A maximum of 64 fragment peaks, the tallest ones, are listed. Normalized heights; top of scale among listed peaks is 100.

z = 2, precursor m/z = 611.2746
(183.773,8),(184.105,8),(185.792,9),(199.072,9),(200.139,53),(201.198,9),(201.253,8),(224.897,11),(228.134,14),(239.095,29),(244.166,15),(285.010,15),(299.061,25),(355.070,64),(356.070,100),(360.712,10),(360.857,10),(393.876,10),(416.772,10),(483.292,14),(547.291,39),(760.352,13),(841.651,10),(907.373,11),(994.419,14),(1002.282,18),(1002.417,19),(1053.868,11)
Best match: NLSM(+15.99)N(+0.98)GSADAPK
Confidence: likely, 75%
Measured neutral mass: 1220.535 Da
Ions assigned: a2 (200.139), b2 (228.134), y2 (244.166), y8 (760.352), y9 (907.373), y10 (994.419)

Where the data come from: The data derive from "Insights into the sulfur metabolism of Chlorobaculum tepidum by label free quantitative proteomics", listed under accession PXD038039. The sample was prepared from Chlorobaculum tepidum TLS. The sample: material: whole cell lysate; time: 40 hours post incubation. Cleavage enzyme: trypsin. Fragmentation was done with HCD.